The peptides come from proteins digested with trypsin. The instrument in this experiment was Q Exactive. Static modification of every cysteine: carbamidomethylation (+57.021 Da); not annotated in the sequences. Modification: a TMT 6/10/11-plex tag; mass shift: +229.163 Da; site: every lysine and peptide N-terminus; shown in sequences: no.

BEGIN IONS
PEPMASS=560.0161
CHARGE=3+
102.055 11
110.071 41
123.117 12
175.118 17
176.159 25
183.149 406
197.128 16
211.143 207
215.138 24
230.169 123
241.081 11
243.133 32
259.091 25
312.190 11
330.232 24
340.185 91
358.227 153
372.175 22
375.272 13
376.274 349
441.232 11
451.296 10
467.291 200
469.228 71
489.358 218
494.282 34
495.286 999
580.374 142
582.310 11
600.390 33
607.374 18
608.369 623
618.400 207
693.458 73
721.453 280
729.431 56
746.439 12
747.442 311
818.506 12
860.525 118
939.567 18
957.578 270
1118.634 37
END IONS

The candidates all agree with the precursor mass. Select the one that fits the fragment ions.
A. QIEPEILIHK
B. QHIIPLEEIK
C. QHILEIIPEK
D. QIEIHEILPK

B, sequence QHIIPLEEIK. b and y ion matches: 2 for A, 11 for B, 6 for C and 2 for D.

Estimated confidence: near certain
Explained peaks: b2 (495.286), b3 (608.369), internal-IP-28 (183.149), y1 (376.274), y4 (747.442), b4 (721.453), y6 (957.578), y2 (489.358), y3 (618.400), internal-IP (211.143), a2 (467.291), b1 (358.227), a3 (580.374), cleaved tag (230.169), y5 (860.525), internal-PLE (340.185), a4 (693.458), internal-PLEE (469.228), y4-18 (729.431), Imm-H (110.071), y3-18 (600.390), internal-LE (243.133), internal-EE (259.091), internal-LE-28 (215.138), a1 (330.232), internal-LEE (372.175), y6-18 (939.567), b5 (818.506), Imm-E (102.055), internal-EE-18 (241.081), internal-PLEEI (582.310)